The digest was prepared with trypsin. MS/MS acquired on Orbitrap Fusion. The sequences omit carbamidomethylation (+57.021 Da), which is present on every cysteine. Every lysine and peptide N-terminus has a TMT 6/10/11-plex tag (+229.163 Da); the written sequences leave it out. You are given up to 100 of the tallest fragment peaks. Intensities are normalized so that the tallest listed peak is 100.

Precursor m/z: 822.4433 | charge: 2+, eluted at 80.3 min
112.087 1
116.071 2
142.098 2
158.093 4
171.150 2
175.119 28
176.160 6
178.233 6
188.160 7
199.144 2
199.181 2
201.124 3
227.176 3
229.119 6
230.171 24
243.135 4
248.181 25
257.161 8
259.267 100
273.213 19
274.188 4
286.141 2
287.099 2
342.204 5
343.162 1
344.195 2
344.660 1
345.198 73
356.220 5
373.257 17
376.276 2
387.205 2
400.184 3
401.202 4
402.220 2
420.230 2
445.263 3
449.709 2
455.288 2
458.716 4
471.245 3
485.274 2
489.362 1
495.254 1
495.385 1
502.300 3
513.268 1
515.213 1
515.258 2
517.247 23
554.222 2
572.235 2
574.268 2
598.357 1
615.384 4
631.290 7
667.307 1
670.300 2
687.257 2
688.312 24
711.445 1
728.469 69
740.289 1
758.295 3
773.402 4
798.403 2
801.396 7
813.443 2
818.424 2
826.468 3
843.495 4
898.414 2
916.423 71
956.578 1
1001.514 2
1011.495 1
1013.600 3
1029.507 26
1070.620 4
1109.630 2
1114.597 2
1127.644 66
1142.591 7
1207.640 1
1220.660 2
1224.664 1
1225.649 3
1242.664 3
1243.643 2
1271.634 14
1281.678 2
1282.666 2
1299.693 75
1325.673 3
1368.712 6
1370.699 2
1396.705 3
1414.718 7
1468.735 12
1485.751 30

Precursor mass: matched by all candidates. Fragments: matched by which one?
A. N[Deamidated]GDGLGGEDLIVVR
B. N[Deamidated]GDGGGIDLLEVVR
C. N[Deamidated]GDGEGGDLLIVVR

Pick B, N[Deamidated]GDGGGIDLLEVVR. Compare the matched b and y ions: 15 for A, 25 for B and 13 for C.

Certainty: firm, 99%
Identified fragments:
1299.693 → y13
345.198 → b1
916.423 → b8
728.469 → y6
1127.644 → y11
175.119 → y1
1029.507 → b9
688.312 → b6
230.171 → cleaved tag
517.247 → b3
373.257 → y3
1271.634 → b11
257.161 → y2-NH3
1142.591 → b10
801.396 → b7
631.290 → b5
229.119 → ID internal
356.220 → LLE internal
342.204 → IDL internal
274.188 → y2
843.495 → y7
1070.620 → y10
158.093 → y1-NH3
773.402 → a7
243.135 → LE internal
615.384 → y5
1013.600 → y9
502.300 → y4
1242.664 → y12
227.176 → LL internal
201.124 → ID-CO internal
826.468 → y7-NH3
1225.649 → y12-NH3
471.245 → DLLE internal
286.141 → GID internal
171.150 → VV-CO internal
199.144 → VV internal
1001.514 → a9
455.288 → IDLL internal
402.220 → b2
199.181 → LL-CO internal
485.274 → y4-NH3
813.443 → precursor-H2O++
1370.699 → b12
574.268 → b4
1109.630 → y11-H2O
1281.678 → y13-H2O
1282.666 → y13-NH3
1114.597 → a10
898.414 → b8-H2O
1243.643 → a11
287.099 → GDGG internal
670.300 → b6-H2O
711.445 → y6-NH3
1224.664 → y12-H2O
598.357 → y5-NH3
956.578 → y8
112.087 → imm. R-NH3
343.162 → GGID internal
1011.495 → b9-H2O